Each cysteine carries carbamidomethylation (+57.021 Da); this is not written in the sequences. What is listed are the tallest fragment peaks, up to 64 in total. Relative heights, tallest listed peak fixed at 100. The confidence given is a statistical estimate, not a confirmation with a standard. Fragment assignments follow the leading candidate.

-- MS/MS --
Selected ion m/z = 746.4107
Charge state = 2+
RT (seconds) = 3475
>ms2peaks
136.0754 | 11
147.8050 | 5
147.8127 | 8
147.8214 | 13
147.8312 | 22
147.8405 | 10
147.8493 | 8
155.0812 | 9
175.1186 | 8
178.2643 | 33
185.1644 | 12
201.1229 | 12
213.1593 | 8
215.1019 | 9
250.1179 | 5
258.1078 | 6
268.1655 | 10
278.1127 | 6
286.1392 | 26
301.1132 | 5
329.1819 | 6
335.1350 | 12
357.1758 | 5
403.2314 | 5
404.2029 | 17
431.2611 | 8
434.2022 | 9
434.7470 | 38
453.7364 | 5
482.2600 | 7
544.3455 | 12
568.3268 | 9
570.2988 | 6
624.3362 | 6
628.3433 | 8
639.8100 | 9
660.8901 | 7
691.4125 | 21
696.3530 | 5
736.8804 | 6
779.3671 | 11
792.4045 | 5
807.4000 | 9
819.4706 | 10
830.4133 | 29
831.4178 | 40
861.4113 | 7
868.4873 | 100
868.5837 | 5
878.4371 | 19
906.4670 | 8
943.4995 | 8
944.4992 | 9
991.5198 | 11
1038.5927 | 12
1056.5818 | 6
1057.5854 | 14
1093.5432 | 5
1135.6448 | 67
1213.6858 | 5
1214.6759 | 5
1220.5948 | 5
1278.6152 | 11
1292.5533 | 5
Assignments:
175.1186  y1+ +R
868.4873  y8+
434.7470  y8++
1038.5927  y10+ +GI
1135.6448  y11+ +P
568.3268  y11++
215.1019  b2+ +VD
286.1392  b3+ +A
357.1758  b4+ +A
624.3362  b7+ +PGI
329.1819  a4+
258.1078  int DAA
268.1655  int PGI
Best candidate: VDAAPGIPPAVESLR, probability 0.90
Modified residues: none
Precursor mass error: -1.6 ppm
Explained intensity: 36%
Bond coverage: 6 of 14
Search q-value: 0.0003
Measured neutral mass: 1490.807 Da
Order not fixed by the main ion series: V1-D2, G6-I7, P8-L14
Likely interfering peptide: NYGVIIPYPPSNR/2 at m/z 745.39, with b2+ 278.1127, b3+ 335.1350, b4+ 434.2022, y5+ 570.2988, y7+ 830.4133, y8+ 943.4995, y9+ 1056.5818

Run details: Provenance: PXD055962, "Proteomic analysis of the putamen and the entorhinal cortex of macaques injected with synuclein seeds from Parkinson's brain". Sample conditions: organism: Papio (baboon). Protease: trypsin. Peptides were fragmented with HCD and the spectra were recorded on Orbitrap Fusion Lumos.